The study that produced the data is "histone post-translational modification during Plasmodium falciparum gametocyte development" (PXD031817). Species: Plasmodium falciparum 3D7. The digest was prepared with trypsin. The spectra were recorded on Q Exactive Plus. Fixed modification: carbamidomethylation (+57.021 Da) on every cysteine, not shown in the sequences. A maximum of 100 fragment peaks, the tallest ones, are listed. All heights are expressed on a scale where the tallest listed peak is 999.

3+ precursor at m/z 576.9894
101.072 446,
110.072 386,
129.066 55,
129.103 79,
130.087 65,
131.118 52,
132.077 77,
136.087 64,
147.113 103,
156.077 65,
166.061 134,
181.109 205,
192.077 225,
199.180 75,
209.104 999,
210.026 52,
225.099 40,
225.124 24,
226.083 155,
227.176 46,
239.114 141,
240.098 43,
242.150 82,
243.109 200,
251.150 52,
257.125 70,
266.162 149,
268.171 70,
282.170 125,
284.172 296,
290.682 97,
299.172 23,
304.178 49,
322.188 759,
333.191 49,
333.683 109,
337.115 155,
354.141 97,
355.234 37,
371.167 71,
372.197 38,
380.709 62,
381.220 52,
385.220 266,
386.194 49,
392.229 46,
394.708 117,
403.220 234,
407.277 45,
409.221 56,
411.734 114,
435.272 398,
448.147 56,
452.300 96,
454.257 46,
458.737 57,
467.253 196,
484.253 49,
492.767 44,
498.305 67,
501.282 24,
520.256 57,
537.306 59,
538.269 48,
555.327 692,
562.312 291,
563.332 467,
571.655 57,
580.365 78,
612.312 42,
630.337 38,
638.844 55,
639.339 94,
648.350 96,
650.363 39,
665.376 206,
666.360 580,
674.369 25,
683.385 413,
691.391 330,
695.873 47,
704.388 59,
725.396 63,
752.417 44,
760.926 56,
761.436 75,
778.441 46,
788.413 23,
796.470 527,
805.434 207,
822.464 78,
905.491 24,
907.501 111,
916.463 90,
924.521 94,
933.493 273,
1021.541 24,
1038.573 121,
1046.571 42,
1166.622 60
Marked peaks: imm Q = 101.072; imm H = 110.072; y1-H2O = 129.103; y1-NH3 = 130.087; y1 = 147.113; a2 = 181.109; internal LL-CO = 199.180; b2 = 209.104; internal LL = 227.176; internal TH = 239.114; internal LQ = 242.150; internal QN = 243.109; internal HL = 251.150; internal QQ = 257.125; y2-H2O = 266.162; b5++ = 282.170; y2 = 284.172; internal LQG = 299.172; b3-H2O = 304.178; b3 = 322.188; y6-H2O++ = 333.191; y6-NH3++ = 333.683; internal LLQ = 355.234; internal QQN = 371.167; y3 = 385.220; b7-NH3++ = 394.708; b7++ = 403.220; a4 = 407.277; internal GLTH = 409.221; b4 = 435.272; y8-NH3++ = 454.257; b8-NH3++ = 458.737; b8++ = 467.253; internal LQQN = 484.253; y4 = 498.305; y5 = 555.327; b5 = 563.332; y11-H2O++ = 638.844; y11-NH3++ = 639.339; y6-H2O = 665.376; y6-NH3 = 666.360; b6-NH3 = 674.369; y6 = 683.385; b6 = 691.391; y12-NH3++ = 695.873; y12++ = 704.388; y13-NH3++ = 752.417; y13++ = 760.926; b7-NH3 = 788.413; y7 = 796.470; b7 = 805.434; y8-NH3 = 907.501; b8-NH3 = 916.463; y8 = 924.521; b8 = 933.493; y9-NH3 = 1021.541; y9 = 1038.573; b9 = 1046.571; y10 = 1166.622
Match: AHLLQQNQLQGLTHK (confident)
Modifications: none
Elemental formula: C75H125N25O22
Monoisotopic mass: 1727.9431 Da
Share of listed intensity explained: 78%
Backbone bonds with an ion: 13 of 14
Protein match: Osmiophilic body protein G377 (PF3D7_1250100, Q8I4T3)
Organism: Plasmodium falciparum
Measured neutral mass: 1727.946 Da
Stretches of unproven order: A1-H2